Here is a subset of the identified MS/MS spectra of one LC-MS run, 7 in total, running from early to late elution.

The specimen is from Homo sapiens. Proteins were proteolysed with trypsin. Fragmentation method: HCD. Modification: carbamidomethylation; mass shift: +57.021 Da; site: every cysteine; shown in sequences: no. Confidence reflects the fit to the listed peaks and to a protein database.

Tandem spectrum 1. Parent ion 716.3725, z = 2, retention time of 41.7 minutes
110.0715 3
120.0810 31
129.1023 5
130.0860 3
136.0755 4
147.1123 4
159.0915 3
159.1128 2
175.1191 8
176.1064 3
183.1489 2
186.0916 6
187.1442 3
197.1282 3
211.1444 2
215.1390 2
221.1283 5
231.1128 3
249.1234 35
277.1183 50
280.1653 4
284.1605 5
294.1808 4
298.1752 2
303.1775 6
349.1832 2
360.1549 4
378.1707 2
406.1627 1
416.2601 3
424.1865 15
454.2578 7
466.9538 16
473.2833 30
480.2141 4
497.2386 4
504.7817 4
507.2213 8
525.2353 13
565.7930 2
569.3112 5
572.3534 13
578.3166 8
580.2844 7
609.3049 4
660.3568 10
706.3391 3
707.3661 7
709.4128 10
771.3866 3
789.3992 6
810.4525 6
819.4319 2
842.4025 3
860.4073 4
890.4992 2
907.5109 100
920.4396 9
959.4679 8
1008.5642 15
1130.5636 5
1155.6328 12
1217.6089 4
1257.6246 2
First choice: FQ(deam)FTPTHVGLQR
Confidence: 0.99
Could also be: none
PTMs: deamidation on Q2
Protein match: Protein 4.2 (EPB42, P16452)
Position in protein: 652-663
Protein's organism: Homo sapiens
Observed mass: 1430.730 Da
Peak assignments: 110.07 is imm H, 120.08 is imm F, 175.12 is y1, 249.12 is a2, 277.12 is b2, 303.18 is y2, 416.26 is y3, 424.19 is b3, 454.26 is y8 2+, 473.28 is y4, 497.24 is a4, 504.78 is y9 2+, 507.22 is b4-H2O, 525.24 is b4, 569.31 is y10-H2O 2+, 572.35 is y5, 578.32 is y10 2+, 707.37 is prec-H2O 2+, 709.41 is y6, 810.45 is y7, 860.41 is b7, 907.51 is y8, 959.47 is b8, 1008.56 is y9, 1155.63 is y10, 1257.62 is b11

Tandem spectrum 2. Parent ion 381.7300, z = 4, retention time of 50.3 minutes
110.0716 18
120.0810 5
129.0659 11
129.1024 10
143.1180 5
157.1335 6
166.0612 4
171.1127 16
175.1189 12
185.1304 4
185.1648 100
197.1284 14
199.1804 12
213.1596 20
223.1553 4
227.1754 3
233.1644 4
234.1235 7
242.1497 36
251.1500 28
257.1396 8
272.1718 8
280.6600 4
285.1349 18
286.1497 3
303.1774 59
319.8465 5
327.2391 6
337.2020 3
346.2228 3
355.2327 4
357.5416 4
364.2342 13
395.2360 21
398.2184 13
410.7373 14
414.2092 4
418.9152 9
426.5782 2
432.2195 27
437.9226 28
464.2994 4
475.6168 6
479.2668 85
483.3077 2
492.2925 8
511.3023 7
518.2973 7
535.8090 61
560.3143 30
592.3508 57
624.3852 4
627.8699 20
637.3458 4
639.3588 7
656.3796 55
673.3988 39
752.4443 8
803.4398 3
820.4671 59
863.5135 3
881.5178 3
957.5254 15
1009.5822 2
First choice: VLGALLHFLKEQR
Confidence: 0.90
Could also be: none
PTMs: none
Protein match: Protein 4.2 (EPB42, P16452)
Position in protein: 214-226
Protein's organism: Homo sapiens
Observed mass: 1522.891 Da
Peak assignments: 110.07 is imm H, 120.08 is imm F, 129.07 is internal-GA, 143.12 is internal-LG-CO, 157.13 is internal-AL-CO, 171.11 is internal-LG, 175.12 is y1, 185.13 is internal-AL, 185.16 is a2, 199.18 is internal-LL-CO, 213.16 is b2, 223.16 is internal-LH-CO, 227.18 is internal-LL, 242.15 is internal-LGA, 251.15 is internal-LH, 257.14 is internal-HF-CO, 280.66 is y4 2+, 285.13 is internal-HF, 286.15 is y2-NH3, 303.18 is y2, 319.85 is y7 3+, 337.20 is y5 2+, 355.23 is internal-LGAL, 357.54 is y8 3+, 364.23 is internal-LLH, 395.24 is y9 3+, 398.22 is internal-LHF, 410.74 is y6 2+, 414.21 is y3-H2O, 418.92 is y10 3+, 432.22 is y3, 437.92 is y11 3+, 475.62 is y12 3+, 479.27 is y7 2+, 511.30 is internal-LLHF, 518.30 is internal-FLKE, 535.81 is y8 2+, 560.31 is y4, 592.35 is y9 2+, 627.87 is y10 2+, 656.38 is y11 2+, 673.40 is y5, 803.44 is y6-NH3, 820.47 is y6, 957.53 is y7

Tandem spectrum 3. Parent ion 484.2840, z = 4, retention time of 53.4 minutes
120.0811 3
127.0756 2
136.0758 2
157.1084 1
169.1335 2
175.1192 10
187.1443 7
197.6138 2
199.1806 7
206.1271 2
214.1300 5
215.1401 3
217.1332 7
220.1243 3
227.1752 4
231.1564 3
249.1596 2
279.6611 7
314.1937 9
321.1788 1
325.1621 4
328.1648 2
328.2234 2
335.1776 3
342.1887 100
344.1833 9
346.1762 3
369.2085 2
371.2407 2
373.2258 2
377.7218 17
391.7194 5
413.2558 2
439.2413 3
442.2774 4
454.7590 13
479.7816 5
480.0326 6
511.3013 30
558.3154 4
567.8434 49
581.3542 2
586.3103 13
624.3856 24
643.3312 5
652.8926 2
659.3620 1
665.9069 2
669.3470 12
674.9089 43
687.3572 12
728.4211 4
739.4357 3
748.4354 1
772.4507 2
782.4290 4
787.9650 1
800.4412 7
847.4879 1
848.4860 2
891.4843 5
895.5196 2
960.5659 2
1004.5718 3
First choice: RGQPFTIILYFRAPVR
Confidence: 0.99
Could also be: none
PTMs: none
Protein match: Protein 4.2 (EPB42, P16452)
Position in protein: 35-50
Protein's organism: Homo sapiens
Observed mass: 1933.107 Da
Peak assignments: 120.08 is imm F, 136.08 is imm Y, 157.11 is y1-H2O, 175.12 is y1, 187.14 is internal-TI-CO, 199.18 is internal-II-CO, 214.13 is b2, 215.14 is internal-TI, 220.12 is b4 2+, 227.18 is internal-II, 314.19 is a3, 325.16 is b3-NH3, 328.16 is internal-PFT-H2O, 328.22 is internal-TII, 335.18 is b6-H2O 2+, 342.19 is b3, 344.18 is b6 2+, 346.18 is internal-PFT, 371.24 is y3, 373.23 is y6 2+, 391.72 is b7-H2O 2+, 439.24 is b4, 442.28 is y4, 454.76 is y7 2+, 479.78 is prec-H2O 4+, 480.03 is prec-H2O 4+ isotope, 511.30 is y8 2+, 558.32 is a5, 567.84 is y9 2+, 581.35 is y5-NH3, 586.31 is b5, 624.39 is y10 2+, 659.36 is a6, 665.91 is y11-H2O 2+, 669.35 is b6-H2O, 674.91 is y11 2+, 687.36 is b6, 728.42 is y6-NH3, 739.44 is y12-H2O 2+, 772.45 is a7, 787.97 is y13-H2O 2+, 800.44 is b7, 891.48 is y7-NH3, 895.52 is b8-H2O, 1004.57 is y8-NH3

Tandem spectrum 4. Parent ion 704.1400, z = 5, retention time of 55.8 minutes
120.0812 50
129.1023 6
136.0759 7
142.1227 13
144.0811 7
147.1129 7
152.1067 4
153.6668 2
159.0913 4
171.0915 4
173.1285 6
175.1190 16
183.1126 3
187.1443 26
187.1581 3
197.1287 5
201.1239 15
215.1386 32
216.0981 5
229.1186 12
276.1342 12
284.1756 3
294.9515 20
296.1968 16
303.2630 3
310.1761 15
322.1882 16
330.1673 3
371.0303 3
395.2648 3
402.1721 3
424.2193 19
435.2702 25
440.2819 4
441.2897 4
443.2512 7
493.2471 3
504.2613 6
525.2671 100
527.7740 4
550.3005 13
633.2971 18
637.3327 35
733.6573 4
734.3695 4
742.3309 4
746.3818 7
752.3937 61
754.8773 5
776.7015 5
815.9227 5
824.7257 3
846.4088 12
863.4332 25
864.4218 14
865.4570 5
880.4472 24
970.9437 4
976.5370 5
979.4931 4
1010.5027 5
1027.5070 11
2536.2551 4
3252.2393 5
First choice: FQFTPTHVGLQRLTVEVDCNM(ox)FQNLTNYK
Confidence: 0.90
Could also be: none
PTMs: oxidation on M21
Protein match: Protein 4.2 (EPB42, P16452)
Position in protein: 652-680
Protein's organism: Homo sapiens
Observed mass: 3515.664 Da
Peak assignments: 120.08 is imm F, 129.10 is y1-H2O, 136.08 is imm Y, 147.11 is y1, 173.13 is internal-TV-CO, 183.11 is internal-TV-H2O, 187.14 is internal-LT-CO, 197.13 is internal-LT-H2O, 201.12 is internal-TV, 215.14 is internal-LT, 216.10 is internal-TN, 229.12 is internal-VE, 276.13 is b2, 310.18 is y2, 330.17 is internal-TVE, 424.22 is y3, 443.25 is internal-LTVE, 525.27 is y4, 752.39 is y6, 863.43 is y7-NH3, 880.45 is y7, 1010.50 is y8-NH3

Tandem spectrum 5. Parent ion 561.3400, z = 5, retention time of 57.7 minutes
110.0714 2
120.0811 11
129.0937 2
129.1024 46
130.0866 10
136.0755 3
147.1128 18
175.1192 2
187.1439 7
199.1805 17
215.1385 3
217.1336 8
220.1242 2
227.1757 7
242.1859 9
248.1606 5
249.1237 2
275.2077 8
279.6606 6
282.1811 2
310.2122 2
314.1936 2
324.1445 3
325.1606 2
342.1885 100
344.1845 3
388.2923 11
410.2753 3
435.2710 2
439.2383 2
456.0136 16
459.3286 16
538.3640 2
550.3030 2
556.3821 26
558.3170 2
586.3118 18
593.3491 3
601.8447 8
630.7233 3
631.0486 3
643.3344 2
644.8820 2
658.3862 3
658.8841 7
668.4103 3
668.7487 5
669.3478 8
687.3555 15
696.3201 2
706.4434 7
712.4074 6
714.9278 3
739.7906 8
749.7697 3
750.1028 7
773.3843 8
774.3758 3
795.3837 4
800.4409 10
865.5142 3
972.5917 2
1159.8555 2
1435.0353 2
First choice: RGQPFTIILYFRAPVRAFLPALKK
Confidence: 0.90
Could also be: none
PTMs: none
Protein match: Protein 4.2 (EPB42, P16452)
Position in protein: 35-58
Protein's organism: Homo sapiens
Observed mass: 2801.664 Da
Peak assignments: 120.08 is imm F, 129.10 is y1-H2O, 130.09 is y1-NH3, 136.08 is imm Y, 147.11 is y1, 187.14 is internal-TI-CO, 199.18 is internal-II-CO, 215.14 is internal-TI, 220.12 is b4 2+, 227.18 is internal-II, 242.19 is internal-LK, 249.12 is internal-FT, 275.21 is y2, 282.18 is internal-LPA, 314.19 is a3, 325.16 is b3-NH3, 342.19 is b3, 344.18 is b6 2+, 388.29 is y3, 410.28 is internal-PALK, 439.24 is b4, 459.33 is y4, 556.38 is y5, 558.32 is a5, 586.31 is b5, 630.72 is y16 3+, 668.41 is y17 3+, 668.75 is y17 3+ isotope, 669.35 is b6-H2O, 687.36 is b6, 739.79 is y19 3+, 749.77 is b19 3+, 750.10 is b19 3+ isotope, 800.44 is b7

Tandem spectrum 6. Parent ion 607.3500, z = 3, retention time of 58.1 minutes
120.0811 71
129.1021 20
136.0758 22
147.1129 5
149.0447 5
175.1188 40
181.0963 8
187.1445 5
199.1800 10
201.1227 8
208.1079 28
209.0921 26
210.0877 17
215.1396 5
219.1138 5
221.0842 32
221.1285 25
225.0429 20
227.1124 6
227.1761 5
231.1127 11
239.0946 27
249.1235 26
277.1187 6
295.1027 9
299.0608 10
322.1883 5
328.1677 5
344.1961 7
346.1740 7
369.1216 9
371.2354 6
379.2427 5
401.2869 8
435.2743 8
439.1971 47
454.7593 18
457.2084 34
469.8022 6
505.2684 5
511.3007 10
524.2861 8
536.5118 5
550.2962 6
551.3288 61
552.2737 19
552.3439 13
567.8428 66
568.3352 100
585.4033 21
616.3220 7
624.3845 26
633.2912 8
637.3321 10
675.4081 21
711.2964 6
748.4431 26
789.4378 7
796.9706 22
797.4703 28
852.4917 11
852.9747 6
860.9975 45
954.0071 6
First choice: (ac)-GQPFTIILYFRAPVR
Confidence: 0.90
Could also be: none
PTMs: acetylation on the N-terminus
Protein match: Protein 4.2 (EPB42, P16452)
Position in protein: 36-50
Protein's organism: Homo sapiens
Observed mass: 1819.028 Da
Peak assignments: 120.08 is imm F, 136.08 is imm Y, 175.12 is y1, 210.09 is b2-H2O, 328.17 is internal-PFT-H2O, 346.17 is internal-PFT, 454.76 is y7 2+, 511.30 is y8 2+, 567.84 is y9 2+, 624.38 is y10 2+, 748.44 is y12 2+, 796.97 is y13 2+, 797.47 is y13 2+ isotope, 852.49 is y14-NH3 2+, 861.00 is y14 2+

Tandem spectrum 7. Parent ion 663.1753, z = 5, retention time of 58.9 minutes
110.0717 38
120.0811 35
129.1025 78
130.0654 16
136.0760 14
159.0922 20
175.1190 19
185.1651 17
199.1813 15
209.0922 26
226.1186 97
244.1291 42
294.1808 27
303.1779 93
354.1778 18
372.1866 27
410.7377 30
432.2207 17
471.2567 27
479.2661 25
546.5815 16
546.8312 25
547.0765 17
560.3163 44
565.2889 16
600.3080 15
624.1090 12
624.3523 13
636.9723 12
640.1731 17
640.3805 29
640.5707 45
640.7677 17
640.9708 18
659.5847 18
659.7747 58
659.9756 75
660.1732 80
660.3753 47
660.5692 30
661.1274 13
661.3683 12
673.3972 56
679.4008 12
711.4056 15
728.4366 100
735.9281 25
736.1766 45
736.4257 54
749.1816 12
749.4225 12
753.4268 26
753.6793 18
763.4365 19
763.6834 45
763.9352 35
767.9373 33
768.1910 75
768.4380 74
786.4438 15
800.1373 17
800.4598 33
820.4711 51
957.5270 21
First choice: DKQVEKWSQPVHVARVLGALLHFLKEQR
Confidence: 0.90
Could also be: none
PTMs: none
Protein match: Protein 4.2 (EPB42, P16452)
Position in protein: 199-226
Protein's organism: Homo sapiens
Observed mass: 3310.840 Da
Peak assignments: 110.07 is imm H, 120.08 is imm F, 159.09 is imm W, 175.12 is y1, 226.12 is b2-H2O, 244.13 is b2, 303.18 is y2, 354.18 is b3-H2O, 372.19 is b3, 410.74 is y6 2+, 432.22 is y3, 471.26 is b4, 479.27 is y7 2+, 560.32 is y4, 565.29 is b9 2+, 640.17 is y27 5+, 659.77 is prec-NH3 5+, 659.98 is prec-NH3 5+ isotope, 660.17 is prec-NH3 5+ 2nd isotope, 660.38 is prec-NH3 5+ 3rd isotope, 673.40 is y5, 728.44 is y19 3+, 800.14 is y21 3+, 820.47 is y6, 957.53 is y7